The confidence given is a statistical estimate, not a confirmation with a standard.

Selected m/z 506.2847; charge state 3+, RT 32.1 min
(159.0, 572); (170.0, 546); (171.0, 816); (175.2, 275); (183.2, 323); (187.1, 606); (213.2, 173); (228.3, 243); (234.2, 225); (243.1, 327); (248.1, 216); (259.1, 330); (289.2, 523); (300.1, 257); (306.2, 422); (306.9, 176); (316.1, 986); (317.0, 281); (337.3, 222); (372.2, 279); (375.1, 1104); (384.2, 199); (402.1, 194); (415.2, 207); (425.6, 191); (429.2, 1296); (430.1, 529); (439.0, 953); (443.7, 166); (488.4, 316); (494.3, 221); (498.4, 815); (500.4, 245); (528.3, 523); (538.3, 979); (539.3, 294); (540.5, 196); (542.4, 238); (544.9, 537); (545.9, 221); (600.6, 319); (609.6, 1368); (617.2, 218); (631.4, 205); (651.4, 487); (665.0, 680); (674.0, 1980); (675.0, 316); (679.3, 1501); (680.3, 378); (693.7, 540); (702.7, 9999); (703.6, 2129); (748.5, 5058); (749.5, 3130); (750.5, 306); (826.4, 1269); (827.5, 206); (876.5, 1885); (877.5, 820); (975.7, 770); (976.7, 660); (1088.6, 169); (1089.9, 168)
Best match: LGEELVKPIYAER (almost certain, 99%)
Modified residues: none
Elemental formula: C69H113N17O21
Calculated monoisotopic mass: 1515.8297 Da
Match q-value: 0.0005
Order taken from the database: Y10-E12
Explained peaks: y(1)+ (175.2); y(4)+ (538.3); y(5)+ (651.4); y(6)+ (748.5); y(7)+ (876.5); y(7)++ (439.0); y(8)+ (975.7); y(8)++ (488.4); y(9)+ (1088.6); y(9)++ (544.9); y(10)++ (609.6); y(11)++ (674.0); y(12)++ (702.7); b(2)+ (171.0); b(3)+ (300.1); b(4)+ (429.2); b(5)+ (542.4); y(3)+ or y(6)++ (375.1); y(4)+ M+1 (539.3); y(6)+ M+1 (749.5); y(7)+ M+1 (877.5)

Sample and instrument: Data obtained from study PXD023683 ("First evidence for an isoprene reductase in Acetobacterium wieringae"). Sample details: organism: enrichment culture (Acetobacterium wieringae and Comamonas sp.); material: cells; medium: H2/bicarbonate minimal medium; treatment: isoprene; time: 10 days. enzyme=trypsin. Instrument: Orbitrap Fusion Lumos (fragmentation by HCD). Fragments were measured at unit resolution, so match them within 0.5 m/z.